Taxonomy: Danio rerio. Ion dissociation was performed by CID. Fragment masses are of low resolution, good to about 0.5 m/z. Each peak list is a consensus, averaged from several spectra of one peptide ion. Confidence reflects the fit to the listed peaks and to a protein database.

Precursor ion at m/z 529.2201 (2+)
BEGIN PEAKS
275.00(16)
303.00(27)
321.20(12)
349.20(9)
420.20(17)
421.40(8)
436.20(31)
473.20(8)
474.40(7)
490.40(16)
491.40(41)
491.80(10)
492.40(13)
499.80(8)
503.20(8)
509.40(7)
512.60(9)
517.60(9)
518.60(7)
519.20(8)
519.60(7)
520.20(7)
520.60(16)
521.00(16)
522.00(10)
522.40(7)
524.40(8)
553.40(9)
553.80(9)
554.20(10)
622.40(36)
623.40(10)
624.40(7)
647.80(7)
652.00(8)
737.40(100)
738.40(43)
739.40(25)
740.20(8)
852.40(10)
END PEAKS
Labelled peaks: 321.20 b2, 349.20 y3, 420.20 y4, 436.20 b3, 491.40 y5, 520.60 parent-18^2, 622.40 y6, 623.40 y6 isotope, 737.40 y7, 738.40 y7 isotope, 852.40 y8
First choice: (+42.01)-YDDMAAAMK, probability 0.99
Intensity explained: 52%; Cleavages seen: 6 of 8; Residues the ladder does not order: A7-K9